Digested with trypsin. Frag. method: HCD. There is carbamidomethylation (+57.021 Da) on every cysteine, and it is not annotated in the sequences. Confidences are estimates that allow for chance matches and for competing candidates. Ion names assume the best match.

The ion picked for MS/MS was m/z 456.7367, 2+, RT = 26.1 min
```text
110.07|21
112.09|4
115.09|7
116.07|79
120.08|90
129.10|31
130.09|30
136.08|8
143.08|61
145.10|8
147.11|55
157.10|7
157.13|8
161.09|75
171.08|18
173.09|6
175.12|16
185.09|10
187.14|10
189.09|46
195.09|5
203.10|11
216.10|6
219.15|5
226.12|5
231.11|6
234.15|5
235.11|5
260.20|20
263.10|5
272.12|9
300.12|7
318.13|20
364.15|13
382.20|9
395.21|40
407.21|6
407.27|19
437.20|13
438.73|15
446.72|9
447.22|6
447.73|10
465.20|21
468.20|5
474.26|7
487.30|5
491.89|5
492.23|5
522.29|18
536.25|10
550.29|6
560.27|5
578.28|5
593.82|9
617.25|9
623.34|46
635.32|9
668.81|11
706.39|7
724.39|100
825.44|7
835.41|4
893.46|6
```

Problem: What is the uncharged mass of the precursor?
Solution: 911.459 Da, which is the difference m/z − 1.00728 multiplied by 2.

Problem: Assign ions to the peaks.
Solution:
y(6)+: 724.39
imm(F): 120.08
a(2)+: 161.09
y(1)+: 147.11
b(2)+: 189.09
y(5)+: 623.34
y(1)-H2O+: 129.10
y(1)-NH3+: 130.09
internal TTDF: 465.20
internal TTD: 318.13
y(2)+: 260.20
y(3)+: 407.27
y(4)+: 522.29
b(2)-H2O+: 171.08
internal TDF: 364.15
internal TT: 203.10
internal TT-H2O: 185.09
p-H2O++: 447.73
b(3)-H2O+: 272.12
y(7)+: 825.44
internal TTD-H2O: 300.12
internal DF-CO: 235.11
internal DF: 263.10

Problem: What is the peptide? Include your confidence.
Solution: STTTDFIK
ID confidence: 99%
Runners-up: none

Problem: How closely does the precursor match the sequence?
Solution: From the calculated m/z, 456.7373, an error of -1.3 ppm follows.

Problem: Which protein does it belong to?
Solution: Isocitrate dehydrogenase [NAD] subunit beta, mitochondrial (IDH3B, O43837, Homo sapiens), residues 367 to 374; number of other genes with the same peptide: 1.

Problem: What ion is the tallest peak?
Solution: The peak at m/z 724.39 is y(6)+: the last 6 residues (TTDFIK), charge 1+.